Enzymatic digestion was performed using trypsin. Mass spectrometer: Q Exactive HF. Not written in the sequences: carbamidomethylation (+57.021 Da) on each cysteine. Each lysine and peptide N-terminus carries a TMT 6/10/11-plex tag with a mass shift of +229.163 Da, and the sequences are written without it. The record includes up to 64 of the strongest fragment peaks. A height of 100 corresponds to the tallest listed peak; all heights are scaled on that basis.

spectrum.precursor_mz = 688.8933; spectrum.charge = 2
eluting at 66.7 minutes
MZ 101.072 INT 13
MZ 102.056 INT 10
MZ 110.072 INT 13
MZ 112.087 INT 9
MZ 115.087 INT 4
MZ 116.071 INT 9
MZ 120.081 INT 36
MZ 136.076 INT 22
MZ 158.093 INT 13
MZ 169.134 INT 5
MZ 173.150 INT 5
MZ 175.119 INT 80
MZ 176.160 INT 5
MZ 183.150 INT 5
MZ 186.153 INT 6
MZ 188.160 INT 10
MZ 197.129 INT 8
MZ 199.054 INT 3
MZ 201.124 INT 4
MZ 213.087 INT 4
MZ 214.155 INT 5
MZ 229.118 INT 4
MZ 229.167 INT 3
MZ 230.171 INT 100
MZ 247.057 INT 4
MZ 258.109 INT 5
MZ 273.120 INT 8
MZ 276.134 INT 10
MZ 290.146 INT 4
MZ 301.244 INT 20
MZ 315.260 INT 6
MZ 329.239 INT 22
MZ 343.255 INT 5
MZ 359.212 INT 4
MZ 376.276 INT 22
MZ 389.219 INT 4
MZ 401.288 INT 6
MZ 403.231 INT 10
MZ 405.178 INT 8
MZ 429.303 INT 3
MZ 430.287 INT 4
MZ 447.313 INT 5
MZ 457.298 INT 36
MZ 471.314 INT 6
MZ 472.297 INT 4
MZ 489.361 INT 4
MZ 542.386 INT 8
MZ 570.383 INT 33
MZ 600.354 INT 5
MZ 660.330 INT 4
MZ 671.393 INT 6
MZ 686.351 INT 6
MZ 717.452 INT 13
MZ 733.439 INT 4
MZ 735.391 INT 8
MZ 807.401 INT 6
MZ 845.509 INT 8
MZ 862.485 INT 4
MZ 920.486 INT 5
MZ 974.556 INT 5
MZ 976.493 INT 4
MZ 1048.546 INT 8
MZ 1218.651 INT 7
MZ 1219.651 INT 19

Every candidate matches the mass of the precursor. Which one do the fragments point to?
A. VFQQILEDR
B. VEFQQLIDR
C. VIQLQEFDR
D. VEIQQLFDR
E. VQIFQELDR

Answer: E

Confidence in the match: 99%
Annotation:
230.171: intact tag
175.119: y1
120.081: F immonium
457.298: b2
570.383: b3
329.239: b1
301.244: a1
101.072: Q immonium
158.093: y1-NH3
717.452: b4
102.056: E immonium
276.134: FQ internal
403.231: y3
112.087: R-NH3 immonium
542.386: a3
405.178: FQE internal
845.509: b5
1048.546: y8
273.120: y2-NH3
807.401: y6
974.556: b6
920.486: y7
258.109: QE internal
201.124: LD-CO internal
229.118: LD internal
389.219: QIF internal
660.330: y5
290.146: y2
429.303: a2